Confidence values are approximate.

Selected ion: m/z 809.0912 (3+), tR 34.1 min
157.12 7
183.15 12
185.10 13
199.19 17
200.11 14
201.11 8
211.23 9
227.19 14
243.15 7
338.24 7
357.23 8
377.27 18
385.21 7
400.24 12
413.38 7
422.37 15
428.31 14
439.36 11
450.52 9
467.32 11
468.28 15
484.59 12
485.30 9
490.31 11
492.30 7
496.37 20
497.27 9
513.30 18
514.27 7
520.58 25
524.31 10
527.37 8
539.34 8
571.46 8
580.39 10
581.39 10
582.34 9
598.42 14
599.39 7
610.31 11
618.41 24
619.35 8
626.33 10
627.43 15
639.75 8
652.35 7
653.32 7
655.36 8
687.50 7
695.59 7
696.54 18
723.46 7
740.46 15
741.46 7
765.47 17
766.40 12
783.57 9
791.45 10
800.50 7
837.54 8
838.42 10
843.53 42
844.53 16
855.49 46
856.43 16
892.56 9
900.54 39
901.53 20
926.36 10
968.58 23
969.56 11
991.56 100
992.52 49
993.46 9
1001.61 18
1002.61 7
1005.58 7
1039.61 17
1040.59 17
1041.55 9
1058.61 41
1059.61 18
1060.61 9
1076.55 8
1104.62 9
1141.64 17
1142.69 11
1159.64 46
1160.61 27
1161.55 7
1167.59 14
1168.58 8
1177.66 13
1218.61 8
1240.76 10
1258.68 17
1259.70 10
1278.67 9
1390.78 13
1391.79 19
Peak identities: [(377.27, "y3"), (490.31, "y4"), (618.41, "y6"), (843.53, "y8"), (422.37, "y8++"), (900.54, "y9"), (1001.61, "y10"), (1058.61, "y11"), (1159.64, "y12"), (580.39, "y12++"), (1258.68, "y13"), (185.10, "b2"), (385.21, "b4"), (513.30, "b5"), (627.43, "b6"), (740.46, "b7"), (855.49, "b8"), (968.58, "b9"), (1039.61, "b10"), (1167.59, "b11"), (1076.55, "y21-H2O++"), (610.31, "b6-NH3"), (723.46, "b7-NH3"), (838.42, "b8-NH3"), (157.12, "a2"), (357.23, "a4"), (514.27, "b5 isotope"), (619.35, "y6 isotope"), (741.46, "b7 isotope"), (844.53, "y8 isotope"), (856.43, "b8 isotope"), (901.53, "y9 isotope"), (969.56, "b9 isotope"), (1002.61, "y10 isotope"), (1059.61, "y11 isotope"), (1160.61, "y12 isotope"), (1168.58, "b11 isotope"), (1259.70, "y13 isotope")]
First choice: IAAEQNIDLAQVTGTGPQGAITEK
Match confidence: almost certain
Modifications: none | Error: +0.9 ppm | Share of listed intensity explained: 45% | Cleavages seen: 17 of 23 | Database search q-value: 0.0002 | Neutral mass: 2424.252 Da | Residues whose order the peaks leave open: I1-A2, A3-E4, P17-Q18, G19-A20, T22-K24

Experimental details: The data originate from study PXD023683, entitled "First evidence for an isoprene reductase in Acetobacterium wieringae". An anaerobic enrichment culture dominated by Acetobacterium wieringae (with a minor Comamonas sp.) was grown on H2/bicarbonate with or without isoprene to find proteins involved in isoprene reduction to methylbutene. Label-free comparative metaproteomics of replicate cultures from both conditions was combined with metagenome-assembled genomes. Experimental condition: organism: enrichment culture (Acetobacterium wieringae and Comamonas sp.); material: cells; medium: H2/bicarbonate minimal medium; treatment: no isoprene; time: 10 days. Enzymatic digestion was performed using trypsin. The instrument was Orbitrap Fusion Lumos, and the fragmentation method was HCD. Fragment m/z values are accurate only to about 0.5.